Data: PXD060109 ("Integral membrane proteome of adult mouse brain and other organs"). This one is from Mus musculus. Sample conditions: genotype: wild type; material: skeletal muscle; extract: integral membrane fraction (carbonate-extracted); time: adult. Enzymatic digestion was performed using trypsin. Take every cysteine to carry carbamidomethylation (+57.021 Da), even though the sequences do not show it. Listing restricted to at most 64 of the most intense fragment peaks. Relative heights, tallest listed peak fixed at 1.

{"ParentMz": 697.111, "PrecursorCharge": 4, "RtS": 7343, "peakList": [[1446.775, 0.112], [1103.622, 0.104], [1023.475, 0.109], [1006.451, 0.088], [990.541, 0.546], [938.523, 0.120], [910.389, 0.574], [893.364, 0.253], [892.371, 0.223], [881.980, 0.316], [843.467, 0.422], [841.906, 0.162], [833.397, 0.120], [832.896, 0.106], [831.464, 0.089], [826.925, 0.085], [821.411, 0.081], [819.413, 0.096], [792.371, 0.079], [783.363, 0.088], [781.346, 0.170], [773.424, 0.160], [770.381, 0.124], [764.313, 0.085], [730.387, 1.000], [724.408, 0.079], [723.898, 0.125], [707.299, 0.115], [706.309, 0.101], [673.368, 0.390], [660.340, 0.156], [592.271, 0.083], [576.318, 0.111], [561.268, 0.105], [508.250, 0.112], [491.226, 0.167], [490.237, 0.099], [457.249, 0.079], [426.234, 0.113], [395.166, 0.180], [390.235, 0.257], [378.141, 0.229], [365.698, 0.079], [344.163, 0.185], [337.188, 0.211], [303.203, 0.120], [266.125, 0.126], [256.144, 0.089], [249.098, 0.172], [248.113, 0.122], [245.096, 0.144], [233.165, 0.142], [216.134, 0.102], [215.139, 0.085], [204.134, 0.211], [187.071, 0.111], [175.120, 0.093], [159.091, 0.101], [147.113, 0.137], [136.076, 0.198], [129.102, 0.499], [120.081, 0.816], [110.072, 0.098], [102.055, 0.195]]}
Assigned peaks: y1 147.113 | y2 204.134 | y3 303.203 | y4 390.235 | y5 576.318 | y6 673.368 | y6^2 337.188 | y7 730.387 | y7^2 365.698 | y8 843.467 | y9 990.541 | y10 1103.622 | y13 1446.775 | y13^2 723.898 | y15^2 831.464 | y16^2 881.980 | y17^2 938.523 | b2 266.125 | b3 395.166 | b4 508.250 | b7 781.346 | b8 910.389 | b9 1023.475 | b14^2 792.371 | b15^2 841.906 | y1-18 129.102 | b2-18 248.113 | b2-17 249.098 | b3-17 378.141 | b4-18 490.237 | b4-17 491.226 | b5-17 592.271 | b6-18 706.309 | b6-17 707.299 | b7-17 764.313 | b8-18 892.371 | b8-17 893.364 | b9-17 1006.451 | b14-18^2 783.363 | b15-18^2 832.896 | b15-17^2 833.397 | int GE 187.071 | int IT 215.139 | int SK 216.134 | int PM[+15.9949] 245.096 | int PM[+15.9949]V 344.163 | int PM[+15.9949]VL 457.249 | Imm-E 102.055 | Imm-H 110.072 | Imm-F 120.081 | Imm-W 159.091
Best hit: QHEITDGEITSKPM[+15.9949]VLFLGPWSVGK
Confidence in the match: confident, 99%
PTMs: oxidation on M14
Matched intensity: 87%
Backbone bonds with an ion: 19 of 24
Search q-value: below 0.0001
Taxon: Mus musculus
Neutral mass: 2784.415 Da